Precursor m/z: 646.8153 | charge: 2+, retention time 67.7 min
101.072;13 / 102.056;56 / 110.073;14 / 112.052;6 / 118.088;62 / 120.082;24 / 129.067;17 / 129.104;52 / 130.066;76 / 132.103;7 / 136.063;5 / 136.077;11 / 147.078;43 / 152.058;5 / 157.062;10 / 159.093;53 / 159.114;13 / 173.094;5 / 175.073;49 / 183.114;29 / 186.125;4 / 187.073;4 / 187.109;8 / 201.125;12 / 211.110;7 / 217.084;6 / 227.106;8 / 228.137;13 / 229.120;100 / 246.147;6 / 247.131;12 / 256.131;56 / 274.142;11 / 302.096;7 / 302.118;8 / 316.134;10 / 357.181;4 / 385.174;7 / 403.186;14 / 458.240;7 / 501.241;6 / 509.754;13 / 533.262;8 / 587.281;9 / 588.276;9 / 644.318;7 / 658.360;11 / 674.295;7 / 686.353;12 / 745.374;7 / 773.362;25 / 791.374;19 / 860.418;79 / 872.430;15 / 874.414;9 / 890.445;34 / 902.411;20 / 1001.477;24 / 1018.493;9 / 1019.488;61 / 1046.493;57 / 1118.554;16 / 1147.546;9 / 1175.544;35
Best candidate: SSVEVRSDWEV (confidence 0.99)
Modified residues: none | Elemental formula: C55H85N15O21 | Calculated monoisotopic mass: 1291.6044 Da | Error: +9.0 ppm | Matched intensity: 69% | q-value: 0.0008
Fragment annotation:
  102.056 Imm-E
  118.088 y1
  147.078 a2
  157.062 b2-H2O
  159.093 Imm-W
  159.114 internal SV-CO
  175.073 b2
  187.109 internal SV
  229.120 y2-H2O
  246.147 a3
  247.131 y2
  256.131 b3-H2O
  274.142 b3
  302.118 internal DW
  316.134 internal WE
  385.174 b4-H2O
  403.186 b4
  458.240 internal VRSD
  501.241 y8-H2O²⁺
  588.276 b10²⁺
  658.360 b6
  773.362 y6-H2O
  791.374 y6
  860.418 b8
  872.430 y7-H2O
  890.445 y7
  1001.477 y8-H2O
  1018.493 a9
  1019.488 y8
  1046.493 b9
  1118.554 y9
  1147.546 a10
  1175.544 b10

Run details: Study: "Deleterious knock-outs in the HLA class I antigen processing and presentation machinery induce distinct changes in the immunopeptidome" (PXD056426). The sample originates from Homo sapiens. Sample details: strain: HAP1; material: cultured cells; extract: HLA class I immunopeptides (W6/32 immunoprecipitation). The experiment did not involve protease digestion of the sample. Fragmentation was carried out by HCD, with Q Exactive HF as the instrument.